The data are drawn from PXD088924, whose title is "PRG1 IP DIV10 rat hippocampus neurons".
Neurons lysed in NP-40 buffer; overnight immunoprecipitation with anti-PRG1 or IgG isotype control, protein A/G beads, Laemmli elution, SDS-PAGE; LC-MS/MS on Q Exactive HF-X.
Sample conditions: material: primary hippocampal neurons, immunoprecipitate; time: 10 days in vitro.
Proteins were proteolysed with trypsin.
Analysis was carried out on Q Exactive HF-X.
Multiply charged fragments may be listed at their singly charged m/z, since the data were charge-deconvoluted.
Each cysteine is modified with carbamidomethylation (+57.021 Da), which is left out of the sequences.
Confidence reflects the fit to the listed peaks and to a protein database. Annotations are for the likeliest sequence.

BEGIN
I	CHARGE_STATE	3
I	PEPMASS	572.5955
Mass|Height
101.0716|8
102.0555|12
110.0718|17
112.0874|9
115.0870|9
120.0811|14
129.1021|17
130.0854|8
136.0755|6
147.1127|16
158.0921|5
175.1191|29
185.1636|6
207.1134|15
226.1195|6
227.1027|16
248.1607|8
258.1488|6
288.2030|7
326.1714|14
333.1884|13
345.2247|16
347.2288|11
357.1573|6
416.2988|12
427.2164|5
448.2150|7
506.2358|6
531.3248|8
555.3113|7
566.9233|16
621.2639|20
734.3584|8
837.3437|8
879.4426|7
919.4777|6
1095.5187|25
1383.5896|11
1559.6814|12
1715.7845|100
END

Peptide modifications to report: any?
No modifications to list.

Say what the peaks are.
175.1191: y1, 333.1884: y3, 448.2150: y4, 879.4426: y7, 1095.5187: y9, 1559.6814: y13, 506.2358: b4, 621.2639: b5, 837.3437: b7, 1383.5896: b11, 158.0921: y1-NH3, 734.3584: y6-NH3, 566.9233: p-NH3(3+), 1715.7845: p, 101.0716: immonium Q, 102.0555: immonium E, 112.0874: immonium R-NH3, 120.0811: immonium F, 136.0755: immonium Y

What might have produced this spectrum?
RYGEDSEQFRDASR
Estimated confidence: 0.99

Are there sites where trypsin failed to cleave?
Number missed: 2, directly after R1 and R10.

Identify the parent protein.
Renin receptor (Atp6ap2, Q6AXS4), residues 226 to 239.

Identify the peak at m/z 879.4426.
m/z 879.4426: y7, the last 7 residues (QFRDASR), charge 1+.